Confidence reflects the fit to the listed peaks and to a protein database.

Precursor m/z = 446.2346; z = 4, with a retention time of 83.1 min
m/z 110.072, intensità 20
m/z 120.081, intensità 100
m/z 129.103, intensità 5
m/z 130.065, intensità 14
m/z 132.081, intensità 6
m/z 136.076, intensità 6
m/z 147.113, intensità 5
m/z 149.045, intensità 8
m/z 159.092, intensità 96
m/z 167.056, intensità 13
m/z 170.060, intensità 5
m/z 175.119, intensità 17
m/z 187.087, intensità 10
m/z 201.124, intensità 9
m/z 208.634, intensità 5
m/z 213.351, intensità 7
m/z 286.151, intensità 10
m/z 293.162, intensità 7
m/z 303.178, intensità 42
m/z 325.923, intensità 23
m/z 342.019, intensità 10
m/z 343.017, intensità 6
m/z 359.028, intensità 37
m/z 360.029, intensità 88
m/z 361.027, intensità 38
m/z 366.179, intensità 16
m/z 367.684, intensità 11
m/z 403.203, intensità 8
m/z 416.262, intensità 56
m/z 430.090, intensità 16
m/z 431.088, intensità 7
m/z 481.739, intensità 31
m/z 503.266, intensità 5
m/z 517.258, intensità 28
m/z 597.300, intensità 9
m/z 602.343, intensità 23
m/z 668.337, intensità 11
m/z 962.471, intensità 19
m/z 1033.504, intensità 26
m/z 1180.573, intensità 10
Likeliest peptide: DLHPRDIDAFWLQR (99%)
PTMs: none
Elemental formula: C81H120N24O22
Precursor mass error: +4.7 ppm
From protein: U5 small nuclear ribonucleoprotein 200 kDa helicase (Snrnp200, Q6P4T2)
Organism: Mus musculus
Precursor neutral mass: 1780.909 Da
Fragment matches:
m/z 110.072, intensità 20 "imm H"
m/z 120.081, intensità 100 "imm F"
m/z 129.103, intensità 5 "none"
m/z 130.065, intensità 14 "none"
m/z 132.081, intensità 6 "none"
m/z 136.076, intensità 6 "none"
m/z 147.113, intensità 5 "none"
m/z 149.045, intensità 8 "none"
m/z 159.092, intensità 96 "imm W"
m/z 167.056, intensità 13 "none"
m/z 170.060, intensità 5 "none"
m/z 175.119, intensità 17 "y1"
m/z 187.087, intensità 10 "none"
m/z 201.124, intensità 9 "a2"
m/z 208.634, intensità 5 "y3(2+)"
m/z 213.351, intensità 7 "none"
m/z 286.151, intensità 10 "y2-NH3"
m/z 293.162, intensità 7 "y4-NH3(2+)"
m/z 303.178, intensità 42 "y2"
m/z 325.923, intensità 23 "none"
m/z 342.019, intensità 10 "none"
m/z 343.017, intensità 6 "none"
m/z 359.028, intensità 37 "none"
m/z 360.029, intensità 88 "none"
m/z 361.027, intensità 38 "none"
m/z 366.179, intensità 16 "b3"
m/z 367.684, intensità 11 "b6(2+)"
m/z 403.203, intensità 8 "none"
m/z 416.262, intensità 56 "y3"
m/z 430.090, intensità 16 "none"
m/z 431.088, intensità 7 "none"
m/z 481.739, intensità 31 "b8(2+)"
m/z 503.266, intensità 5 "none"
m/z 517.258, intensità 28 "b9(2+)"
m/z 597.300, intensità 9 "int. PRDID"
m/z 602.343, intensità 23 "y4"
m/z 668.337, intensità 11 "int. PRDIDA"
m/z 962.471, intensità 19 "b8"
m/z 1033.504, intensità 26 "b9"
m/z 1180.573, intensità 10 "b10"

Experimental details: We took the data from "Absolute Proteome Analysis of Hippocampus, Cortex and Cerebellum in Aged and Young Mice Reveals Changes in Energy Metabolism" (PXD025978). This one is from Mus musculus. Conditions of this sample: strain: C57BL/10J; extract: SDS lysate, MED FASP LysC and trypsin digest. Peptides were produced with trypsin as the protease. How were the spectra acquired? On Q Exactive HF, using HCD.